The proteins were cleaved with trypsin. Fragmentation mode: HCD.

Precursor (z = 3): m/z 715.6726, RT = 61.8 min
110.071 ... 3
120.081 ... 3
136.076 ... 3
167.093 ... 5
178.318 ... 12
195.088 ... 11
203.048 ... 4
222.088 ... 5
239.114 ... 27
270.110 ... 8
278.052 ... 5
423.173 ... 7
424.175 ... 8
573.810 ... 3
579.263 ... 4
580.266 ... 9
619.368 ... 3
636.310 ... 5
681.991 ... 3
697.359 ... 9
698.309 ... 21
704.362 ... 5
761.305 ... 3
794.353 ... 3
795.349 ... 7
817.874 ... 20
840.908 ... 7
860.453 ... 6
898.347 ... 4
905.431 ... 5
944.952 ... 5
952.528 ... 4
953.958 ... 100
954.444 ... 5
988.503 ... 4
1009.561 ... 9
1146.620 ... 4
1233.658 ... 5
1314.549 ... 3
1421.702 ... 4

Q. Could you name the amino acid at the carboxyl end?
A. It is arginine (R).

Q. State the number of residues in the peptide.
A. The peptide has 19 residues.

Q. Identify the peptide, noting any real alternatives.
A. THPEMQGMSHGGYILSMIR 99%

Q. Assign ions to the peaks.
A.
mz,ion
953.958,y17(2+)
239.114,b2
195.088,internal HG
1009.561,y9
840.908,y15(2+)
905.431,y16(2+)
167.093,internal HG-CO
944.952,y17-H2O(2+)
636.310,y17(3+)
1233.658,y11
1146.620,y10
952.528,y8
1421.702,y13
681.991,y18(3+)
110.071,Imm-H
136.076,Imm-Y
619.368,y5
573.810,y10(2+)